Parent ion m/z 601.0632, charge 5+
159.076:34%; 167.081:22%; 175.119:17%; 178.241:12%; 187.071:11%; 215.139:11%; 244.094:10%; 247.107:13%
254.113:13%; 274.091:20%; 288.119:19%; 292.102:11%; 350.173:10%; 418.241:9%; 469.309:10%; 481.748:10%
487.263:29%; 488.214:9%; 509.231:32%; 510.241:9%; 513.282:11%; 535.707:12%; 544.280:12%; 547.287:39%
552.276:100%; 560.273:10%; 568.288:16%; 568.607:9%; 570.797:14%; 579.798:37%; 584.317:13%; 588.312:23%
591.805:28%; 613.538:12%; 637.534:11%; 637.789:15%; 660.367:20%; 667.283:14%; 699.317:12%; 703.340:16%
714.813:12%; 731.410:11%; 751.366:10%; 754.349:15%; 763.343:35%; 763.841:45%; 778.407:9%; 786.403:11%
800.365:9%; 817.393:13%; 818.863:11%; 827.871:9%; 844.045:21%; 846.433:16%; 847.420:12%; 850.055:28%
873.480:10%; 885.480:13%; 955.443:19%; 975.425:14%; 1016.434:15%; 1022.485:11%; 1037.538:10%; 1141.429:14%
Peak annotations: {"763.84": "y14++ 13C", "763.34": "y14++", "159.08": "b2+", "509.23": "y14+++", "288.12": "b3+", "1016.43": "y9+", "754.35": "y14-H2O++", "584.32": "y5+", "817.39": "y22+++", "714.81": "y13++", "818.86": "y15-H2O++", "350.17": "y6++", "827.87": "y15++"}
Peptide: TGEPS[Phospho]PPHDVLHEPPDTVSDDDKDHGK, probability 90%
Mass error: +0.7 ppm | Explained intensity: 24% | Backbone bonds with an ion: 9 of 26 | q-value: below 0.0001 | Protein: RalA-binding protein 1 (Ralbp1, Q62172) | Position in protein: 44-70 | Organism: Mus musculus | Stretches of unproven order: T1-G2, P4-S5, P6-H12, P15-V18, S19-D21, K23-K27

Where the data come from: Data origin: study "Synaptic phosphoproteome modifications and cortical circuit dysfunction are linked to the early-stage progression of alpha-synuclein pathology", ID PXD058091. Sample from Mus musculus. Sample conditions: strain: C57; material: sensorimotor cortex homogenate; treatment: monomeric alpha-synuclein (control); time: 3 months post-injection; extract: phosphopeptide enrichment (PolyMAC). Protease: trypsin. Spectra were recorded on Orbitrap Fusion Lumos using HCD fragmentation.